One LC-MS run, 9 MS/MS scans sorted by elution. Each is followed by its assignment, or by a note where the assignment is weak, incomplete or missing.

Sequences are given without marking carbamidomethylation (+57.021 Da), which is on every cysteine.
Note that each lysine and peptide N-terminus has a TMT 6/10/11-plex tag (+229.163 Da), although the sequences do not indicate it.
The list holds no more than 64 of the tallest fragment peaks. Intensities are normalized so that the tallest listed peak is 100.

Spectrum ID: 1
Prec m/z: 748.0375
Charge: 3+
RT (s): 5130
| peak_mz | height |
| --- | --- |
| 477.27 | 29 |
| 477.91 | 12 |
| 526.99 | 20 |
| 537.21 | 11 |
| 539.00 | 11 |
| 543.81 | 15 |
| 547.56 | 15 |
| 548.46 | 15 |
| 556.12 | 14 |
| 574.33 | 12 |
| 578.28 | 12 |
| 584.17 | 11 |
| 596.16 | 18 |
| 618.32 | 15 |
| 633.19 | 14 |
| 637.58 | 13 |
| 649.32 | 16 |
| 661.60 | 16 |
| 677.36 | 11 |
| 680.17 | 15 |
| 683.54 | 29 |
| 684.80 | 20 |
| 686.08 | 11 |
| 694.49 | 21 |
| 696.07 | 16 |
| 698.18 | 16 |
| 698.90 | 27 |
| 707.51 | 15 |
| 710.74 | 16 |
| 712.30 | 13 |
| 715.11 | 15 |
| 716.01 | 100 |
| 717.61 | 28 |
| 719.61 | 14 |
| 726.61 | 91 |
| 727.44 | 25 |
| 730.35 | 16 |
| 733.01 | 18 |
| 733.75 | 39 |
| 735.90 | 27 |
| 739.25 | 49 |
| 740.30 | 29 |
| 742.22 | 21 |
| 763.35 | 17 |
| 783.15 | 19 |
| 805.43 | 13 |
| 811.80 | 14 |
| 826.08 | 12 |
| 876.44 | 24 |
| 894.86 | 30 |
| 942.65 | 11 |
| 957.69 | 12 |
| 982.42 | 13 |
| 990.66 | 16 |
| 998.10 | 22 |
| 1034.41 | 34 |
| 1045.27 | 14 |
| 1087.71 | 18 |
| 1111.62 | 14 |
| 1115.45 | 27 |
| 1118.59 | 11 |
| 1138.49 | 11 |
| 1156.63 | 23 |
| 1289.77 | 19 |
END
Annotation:
m/z 477.27: b6^2
m/z 543.81: y10^2
m/z 578.28: b8^2
m/z 649.32: y6
m/z 683.54: b10^2
m/z 763.35: y7
m/z 876.44: y8
m/z 1034.41: b17^2
m/z 1138.49: b8-NH3
Best candidate: DRYSSDTTPLLNGSSQDR isolated at M+1 [more likely than not]

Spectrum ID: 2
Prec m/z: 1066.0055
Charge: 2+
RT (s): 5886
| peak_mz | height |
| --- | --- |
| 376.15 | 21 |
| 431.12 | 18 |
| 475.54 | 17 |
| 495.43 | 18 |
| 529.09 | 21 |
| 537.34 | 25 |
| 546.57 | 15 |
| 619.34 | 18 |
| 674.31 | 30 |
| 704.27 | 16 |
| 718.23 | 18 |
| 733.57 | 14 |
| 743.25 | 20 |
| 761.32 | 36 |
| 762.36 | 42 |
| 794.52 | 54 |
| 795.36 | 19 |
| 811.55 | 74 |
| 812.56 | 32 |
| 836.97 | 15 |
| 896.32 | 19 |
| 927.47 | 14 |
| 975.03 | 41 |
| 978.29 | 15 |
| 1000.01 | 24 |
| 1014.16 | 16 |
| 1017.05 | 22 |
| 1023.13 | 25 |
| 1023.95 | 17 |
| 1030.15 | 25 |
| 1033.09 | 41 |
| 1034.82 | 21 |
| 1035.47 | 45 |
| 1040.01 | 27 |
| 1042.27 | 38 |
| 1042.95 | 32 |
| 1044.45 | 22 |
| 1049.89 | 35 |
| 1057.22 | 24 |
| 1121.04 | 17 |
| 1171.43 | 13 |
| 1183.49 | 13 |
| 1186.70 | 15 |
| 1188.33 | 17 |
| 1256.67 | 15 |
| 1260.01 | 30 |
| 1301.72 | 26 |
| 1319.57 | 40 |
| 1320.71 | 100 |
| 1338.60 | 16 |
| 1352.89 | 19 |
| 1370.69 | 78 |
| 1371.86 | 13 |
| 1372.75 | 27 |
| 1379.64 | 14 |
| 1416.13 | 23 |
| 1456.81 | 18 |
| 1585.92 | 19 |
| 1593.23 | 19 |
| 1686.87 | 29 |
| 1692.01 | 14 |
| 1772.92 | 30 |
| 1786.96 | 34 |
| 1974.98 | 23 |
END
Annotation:
m/z 376.15: y1
m/z 431.12: a2
m/z 529.09: b3-NH3
m/z 674.31: b4
m/z 743.25: b5-H2O
m/z 761.32: b5
m/z 811.55: y4
m/z 812.56: y4 13C
m/z 927.47: b7-H2O
m/z 1319.57: b10
m/z 1456.81: y10
Best candidate: DNSQSPSQMDQFCK isolated at M+1 [about even]

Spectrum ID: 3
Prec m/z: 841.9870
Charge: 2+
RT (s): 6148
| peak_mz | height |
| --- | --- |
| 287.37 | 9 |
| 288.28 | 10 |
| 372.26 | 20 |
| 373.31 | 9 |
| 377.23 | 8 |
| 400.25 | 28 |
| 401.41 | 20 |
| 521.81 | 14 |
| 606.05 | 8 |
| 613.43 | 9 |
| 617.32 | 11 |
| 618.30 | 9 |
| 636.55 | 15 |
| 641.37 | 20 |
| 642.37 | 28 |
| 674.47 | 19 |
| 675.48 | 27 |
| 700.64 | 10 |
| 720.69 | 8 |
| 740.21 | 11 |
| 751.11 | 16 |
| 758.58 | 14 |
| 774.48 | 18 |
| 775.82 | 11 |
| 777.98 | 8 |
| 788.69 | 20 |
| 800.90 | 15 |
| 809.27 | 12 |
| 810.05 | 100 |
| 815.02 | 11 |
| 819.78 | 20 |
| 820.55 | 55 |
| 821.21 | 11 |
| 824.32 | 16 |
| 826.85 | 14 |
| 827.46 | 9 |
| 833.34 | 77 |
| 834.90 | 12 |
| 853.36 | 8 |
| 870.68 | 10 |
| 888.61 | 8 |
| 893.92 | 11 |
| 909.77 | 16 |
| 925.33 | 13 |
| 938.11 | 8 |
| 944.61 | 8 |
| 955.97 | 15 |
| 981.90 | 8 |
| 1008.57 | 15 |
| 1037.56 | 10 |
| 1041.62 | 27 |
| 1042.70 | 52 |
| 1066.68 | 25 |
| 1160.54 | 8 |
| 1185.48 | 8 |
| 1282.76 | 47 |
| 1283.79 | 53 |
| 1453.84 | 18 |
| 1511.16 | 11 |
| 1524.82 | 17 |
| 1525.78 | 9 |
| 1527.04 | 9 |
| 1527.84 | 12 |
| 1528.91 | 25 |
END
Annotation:
m/z 287.37: b1
m/z 372.26: a2
m/z 400.25: b2
m/z 613.43: a5
m/z 617.32: y4
m/z 641.37: b5
m/z 674.47: y5
m/z 833.34: prec-NH3^2
m/z 944.61: y8
m/z 1008.57: b9
m/z 1041.62: y9
m/z 1282.76: y12
Best candidate: GLPGSPGNVGPSGK isolated at M+1 [almost certain]
Backbone bonds with an ion: 6 of 13

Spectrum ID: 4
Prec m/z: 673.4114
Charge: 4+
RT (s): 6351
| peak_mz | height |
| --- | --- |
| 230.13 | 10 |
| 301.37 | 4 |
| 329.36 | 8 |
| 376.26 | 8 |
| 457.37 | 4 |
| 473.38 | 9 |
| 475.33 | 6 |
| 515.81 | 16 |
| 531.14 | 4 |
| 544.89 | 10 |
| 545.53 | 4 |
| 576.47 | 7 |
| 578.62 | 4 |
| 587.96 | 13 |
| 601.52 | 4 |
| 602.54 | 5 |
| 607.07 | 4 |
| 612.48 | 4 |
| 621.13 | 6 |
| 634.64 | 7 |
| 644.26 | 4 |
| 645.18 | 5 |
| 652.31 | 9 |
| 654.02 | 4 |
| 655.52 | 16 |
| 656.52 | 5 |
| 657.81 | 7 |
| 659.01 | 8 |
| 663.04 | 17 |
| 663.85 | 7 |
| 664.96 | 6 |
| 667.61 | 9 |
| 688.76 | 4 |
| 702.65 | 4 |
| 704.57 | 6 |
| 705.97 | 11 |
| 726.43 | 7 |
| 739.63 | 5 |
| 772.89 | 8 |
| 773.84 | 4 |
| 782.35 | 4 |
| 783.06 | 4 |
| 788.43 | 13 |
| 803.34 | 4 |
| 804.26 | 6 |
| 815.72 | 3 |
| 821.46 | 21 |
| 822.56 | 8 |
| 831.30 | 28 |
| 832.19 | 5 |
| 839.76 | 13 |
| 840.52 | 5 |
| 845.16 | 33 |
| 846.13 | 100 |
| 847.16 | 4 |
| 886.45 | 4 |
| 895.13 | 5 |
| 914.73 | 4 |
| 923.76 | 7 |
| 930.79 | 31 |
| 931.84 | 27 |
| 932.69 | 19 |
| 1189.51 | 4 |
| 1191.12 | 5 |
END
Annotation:
m/z 301.37: a1
m/z 329.36: b1
m/z 376.26: y1
m/z 475.33: y2
m/z 515.81: b5^2
m/z 576.47: y3
m/z 587.96: b9^3
m/z 621.13: b7^2
m/z 655.52: b4-H2O
m/z 702.65: b8^2
m/z 704.57: y4
m/z 705.97: b12^3 or y12-H2O^3
m/z 772.89: b14^3
m/z 788.43: y14^3
m/z 831.30: y10^2
m/z 930.79: y6
Best candidate: VQTDKPIYKPEQTVK [almost certain]
Mass error: -0.9 ppm
Backbone bonds with an ion: 9 of 14

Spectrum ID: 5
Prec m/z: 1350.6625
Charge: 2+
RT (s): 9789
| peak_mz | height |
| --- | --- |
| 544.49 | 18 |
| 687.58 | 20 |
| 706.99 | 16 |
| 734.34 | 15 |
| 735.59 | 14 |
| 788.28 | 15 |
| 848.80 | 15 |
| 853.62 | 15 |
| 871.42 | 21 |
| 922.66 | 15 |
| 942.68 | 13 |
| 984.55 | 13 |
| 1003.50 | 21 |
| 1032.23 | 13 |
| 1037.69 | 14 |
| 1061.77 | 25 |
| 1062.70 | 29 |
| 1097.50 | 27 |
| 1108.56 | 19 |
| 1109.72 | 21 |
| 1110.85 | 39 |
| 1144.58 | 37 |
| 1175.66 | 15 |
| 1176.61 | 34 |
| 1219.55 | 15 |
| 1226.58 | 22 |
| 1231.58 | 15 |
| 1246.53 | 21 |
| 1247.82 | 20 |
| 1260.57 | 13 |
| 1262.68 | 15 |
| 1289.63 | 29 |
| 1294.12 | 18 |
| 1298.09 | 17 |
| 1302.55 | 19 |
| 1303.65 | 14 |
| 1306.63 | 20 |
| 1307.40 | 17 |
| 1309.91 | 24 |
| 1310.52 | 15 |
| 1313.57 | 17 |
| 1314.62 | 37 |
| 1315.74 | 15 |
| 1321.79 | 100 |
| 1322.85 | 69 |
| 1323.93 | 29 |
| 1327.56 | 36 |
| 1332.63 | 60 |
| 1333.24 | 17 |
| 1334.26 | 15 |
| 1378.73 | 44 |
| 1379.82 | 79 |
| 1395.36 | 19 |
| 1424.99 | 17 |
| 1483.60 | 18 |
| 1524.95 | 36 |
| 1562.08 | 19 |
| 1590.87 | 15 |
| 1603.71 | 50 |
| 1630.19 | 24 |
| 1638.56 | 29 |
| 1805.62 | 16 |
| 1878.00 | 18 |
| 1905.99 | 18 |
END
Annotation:
m/z 734.34: b5
m/z 1061.77: b8
m/z 1109.72: y9
m/z 1176.61: b9
m/z 1246.53: b10-NH3
m/z 1321.79: y11
m/z 1322.85: y11 13C
m/z 1378.73: b11
m/z 1590.87: b13
Best candidate: LNGGYLVDDSDPDTSLFINVCR isolated at M+1 [about even]

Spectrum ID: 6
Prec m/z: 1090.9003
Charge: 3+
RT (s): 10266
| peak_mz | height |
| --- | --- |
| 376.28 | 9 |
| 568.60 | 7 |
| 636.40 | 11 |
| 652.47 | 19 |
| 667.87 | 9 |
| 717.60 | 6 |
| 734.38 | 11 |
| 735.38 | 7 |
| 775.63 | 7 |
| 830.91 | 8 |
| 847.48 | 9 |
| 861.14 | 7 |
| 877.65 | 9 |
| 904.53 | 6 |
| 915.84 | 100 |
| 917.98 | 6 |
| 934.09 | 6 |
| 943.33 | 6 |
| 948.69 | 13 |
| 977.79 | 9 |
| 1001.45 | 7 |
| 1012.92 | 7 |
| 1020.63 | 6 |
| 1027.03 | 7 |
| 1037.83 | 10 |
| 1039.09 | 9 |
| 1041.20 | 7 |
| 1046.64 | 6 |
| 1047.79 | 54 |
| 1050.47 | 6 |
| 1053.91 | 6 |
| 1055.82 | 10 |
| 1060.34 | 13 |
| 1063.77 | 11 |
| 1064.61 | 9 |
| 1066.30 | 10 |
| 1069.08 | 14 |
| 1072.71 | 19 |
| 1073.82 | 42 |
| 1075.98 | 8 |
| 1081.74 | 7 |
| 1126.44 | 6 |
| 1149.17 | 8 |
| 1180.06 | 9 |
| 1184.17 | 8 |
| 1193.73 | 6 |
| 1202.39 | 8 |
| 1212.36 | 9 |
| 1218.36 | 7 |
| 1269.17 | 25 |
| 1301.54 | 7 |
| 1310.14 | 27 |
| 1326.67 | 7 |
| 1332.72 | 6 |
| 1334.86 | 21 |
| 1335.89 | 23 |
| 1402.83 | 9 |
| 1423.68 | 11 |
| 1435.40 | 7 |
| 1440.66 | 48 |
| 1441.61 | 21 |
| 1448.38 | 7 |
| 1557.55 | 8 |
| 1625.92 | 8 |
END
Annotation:
m/z 376.28: y1
m/z 652.47: y3
m/z 667.87: y7^2
m/z 734.38: b5
m/z 847.48: b6
m/z 904.53: b7
m/z 915.84: y11^2
m/z 1046.64: b8-H2O
m/z 1073.82: b17^2
m/z 1212.36: y16^2
m/z 1269.17: y17^2
m/z 1310.14: b19^2
m/z 1334.86: y7
m/z 1440.66: b11
m/z 1441.61: b11 13C
Best candidate: STSNDLGCTCDPWIVPIKDFEK isolated at M+1 [highly likely]
Backbone bonds with an ion: 8 of 21

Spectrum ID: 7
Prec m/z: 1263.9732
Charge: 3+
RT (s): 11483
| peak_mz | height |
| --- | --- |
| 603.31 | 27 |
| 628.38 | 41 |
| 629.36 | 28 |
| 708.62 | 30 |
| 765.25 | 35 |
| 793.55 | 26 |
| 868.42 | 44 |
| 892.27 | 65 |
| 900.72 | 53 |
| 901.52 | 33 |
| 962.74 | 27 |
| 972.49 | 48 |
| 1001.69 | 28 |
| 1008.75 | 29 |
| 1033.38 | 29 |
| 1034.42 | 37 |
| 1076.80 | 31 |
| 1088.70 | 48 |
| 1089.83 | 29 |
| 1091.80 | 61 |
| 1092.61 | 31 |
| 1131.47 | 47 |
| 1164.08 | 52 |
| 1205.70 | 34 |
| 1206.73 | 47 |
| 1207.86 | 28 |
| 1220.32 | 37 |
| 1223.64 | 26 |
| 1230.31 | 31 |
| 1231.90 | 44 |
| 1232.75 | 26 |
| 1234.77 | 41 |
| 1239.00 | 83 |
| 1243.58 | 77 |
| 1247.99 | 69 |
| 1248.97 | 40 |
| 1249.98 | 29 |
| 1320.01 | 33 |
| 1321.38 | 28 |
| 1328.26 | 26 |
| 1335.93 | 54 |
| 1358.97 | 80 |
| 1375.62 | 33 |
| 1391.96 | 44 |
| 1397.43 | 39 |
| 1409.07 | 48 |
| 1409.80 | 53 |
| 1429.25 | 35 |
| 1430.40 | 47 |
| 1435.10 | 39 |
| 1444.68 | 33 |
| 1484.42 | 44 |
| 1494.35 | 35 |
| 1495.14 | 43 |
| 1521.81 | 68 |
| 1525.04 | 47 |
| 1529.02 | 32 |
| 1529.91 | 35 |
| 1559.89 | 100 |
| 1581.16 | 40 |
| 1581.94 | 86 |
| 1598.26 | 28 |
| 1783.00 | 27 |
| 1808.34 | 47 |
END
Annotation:
m/z 603.31: b9^2
m/z 628.38: y5
m/z 708.62: b11^2
m/z 793.55: b5
m/z 892.27: y15^2
m/z 972.49: y8
m/z 1205.70: b9
m/z 1243.58: y21^2
m/z 1409.07: b23^2
m/z 1444.68: b24^2
m/z 1529.02: b12
m/z 1529.91: b12 13C
m/z 1581.16: b26^2
m/z 1783.00: y15
Best candidate: DHLPTPGEEPLILM[+15.9949]CGPPPMIQFACLPNLER isolated at M+2 [more likely than not]; or DHLPTPGEEPLILMCGPPPM[+15.9949]IQFACLPNLER isolated at M+2 [less likely]

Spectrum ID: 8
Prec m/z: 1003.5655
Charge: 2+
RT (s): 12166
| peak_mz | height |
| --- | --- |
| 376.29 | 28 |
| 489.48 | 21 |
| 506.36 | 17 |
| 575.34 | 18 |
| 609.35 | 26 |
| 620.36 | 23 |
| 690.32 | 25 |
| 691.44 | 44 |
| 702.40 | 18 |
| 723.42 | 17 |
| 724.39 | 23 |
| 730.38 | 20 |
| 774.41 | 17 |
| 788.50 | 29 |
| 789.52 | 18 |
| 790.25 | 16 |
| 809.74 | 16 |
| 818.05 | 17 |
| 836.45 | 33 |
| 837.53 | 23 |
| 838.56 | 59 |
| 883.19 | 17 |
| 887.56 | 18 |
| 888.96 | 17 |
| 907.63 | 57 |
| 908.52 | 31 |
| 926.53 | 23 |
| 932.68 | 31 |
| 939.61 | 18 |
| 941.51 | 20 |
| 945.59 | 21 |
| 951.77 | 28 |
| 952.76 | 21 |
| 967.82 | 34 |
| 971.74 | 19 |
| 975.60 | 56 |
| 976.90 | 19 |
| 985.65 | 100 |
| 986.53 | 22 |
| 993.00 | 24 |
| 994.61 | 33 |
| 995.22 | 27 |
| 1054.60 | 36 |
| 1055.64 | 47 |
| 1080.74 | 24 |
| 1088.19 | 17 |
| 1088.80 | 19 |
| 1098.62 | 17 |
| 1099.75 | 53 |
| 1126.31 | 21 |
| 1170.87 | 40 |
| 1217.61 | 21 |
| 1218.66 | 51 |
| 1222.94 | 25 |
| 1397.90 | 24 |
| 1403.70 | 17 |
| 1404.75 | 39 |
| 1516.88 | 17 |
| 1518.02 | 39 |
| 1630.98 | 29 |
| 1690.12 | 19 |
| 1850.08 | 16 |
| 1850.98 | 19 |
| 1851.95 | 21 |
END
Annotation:
m/z 376.29: y1
m/z 489.48: y2
m/z 609.35: b3
m/z 723.42: b4
m/z 788.50: y4
m/z 789.52: y4 13C
m/z 836.45: b5
m/z 907.63: b6
m/z 908.52: b6 13C
m/z 951.77: y5
m/z 952.76: y5 13C
m/z 1054.60: b7
m/z 1098.62: y6
m/z 1217.61: b8
m/z 1403.70: b9
m/z 1516.88: b10
Best candidate: SYENLAFYWILK isolated at M+1 [highly likely]
Backbone bonds with an ion: 9 of 11

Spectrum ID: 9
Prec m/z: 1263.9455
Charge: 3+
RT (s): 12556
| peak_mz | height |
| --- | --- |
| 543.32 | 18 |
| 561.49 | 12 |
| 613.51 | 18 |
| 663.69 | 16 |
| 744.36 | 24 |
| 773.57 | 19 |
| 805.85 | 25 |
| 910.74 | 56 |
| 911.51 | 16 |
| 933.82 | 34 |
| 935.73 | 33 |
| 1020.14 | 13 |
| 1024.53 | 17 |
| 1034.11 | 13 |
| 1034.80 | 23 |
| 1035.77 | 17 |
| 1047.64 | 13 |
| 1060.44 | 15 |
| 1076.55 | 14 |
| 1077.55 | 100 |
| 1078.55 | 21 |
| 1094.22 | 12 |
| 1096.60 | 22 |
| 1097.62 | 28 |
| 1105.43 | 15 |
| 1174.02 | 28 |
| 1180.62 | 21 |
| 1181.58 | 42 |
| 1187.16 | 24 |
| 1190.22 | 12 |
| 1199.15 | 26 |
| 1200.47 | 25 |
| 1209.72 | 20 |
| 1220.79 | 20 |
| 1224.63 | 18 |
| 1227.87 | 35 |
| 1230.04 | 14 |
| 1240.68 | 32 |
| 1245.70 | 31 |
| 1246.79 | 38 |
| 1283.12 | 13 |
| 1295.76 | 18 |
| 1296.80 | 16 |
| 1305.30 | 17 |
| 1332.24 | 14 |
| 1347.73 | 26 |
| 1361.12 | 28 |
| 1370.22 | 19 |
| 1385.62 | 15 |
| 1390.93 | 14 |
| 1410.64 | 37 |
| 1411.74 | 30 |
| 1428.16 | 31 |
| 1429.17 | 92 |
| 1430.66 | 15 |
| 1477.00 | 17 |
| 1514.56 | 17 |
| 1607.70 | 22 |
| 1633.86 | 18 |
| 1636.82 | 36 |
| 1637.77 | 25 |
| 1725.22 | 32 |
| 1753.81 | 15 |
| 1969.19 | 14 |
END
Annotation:
m/z 543.32: b3
m/z 933.82: y6
m/z 1076.55: y16^2
m/z 1096.60: y7
m/z 1180.62: b8
m/z 1200.47: b19-H2O^2
m/z 1224.63: y8
m/z 1295.76: b9
m/z 1296.80: b9 13C
m/z 1410.64: b10
m/z 1411.74: b10 13C
m/z 1428.16: b22^2
m/z 1477.00: b23^2
m/z 1636.82: b12
m/z 1637.77: b12 13C
Best candidate: EIADFDIFDDPESPFSTFNFQYPNQAFK isolated at M+2 [about even]; or EIADFDIFDDPESPFSTFN[+0.9840]FQYPNQAFK isolated at M+1 [less likely]

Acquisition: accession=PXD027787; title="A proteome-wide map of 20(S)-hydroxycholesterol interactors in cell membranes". The sample analysed here came from Mus musculus. Recorded for this sample: strain: NIH3T3; material: cell lysate; extract: biotinylated 20(S)-hydroxycholesterol probe pulldown; method: TMT10plex labelling, real-time search. The sample was digested using trypsin. Note that fragmentation was by CID. MS2 resolution: low (0.5 m/z tolerance).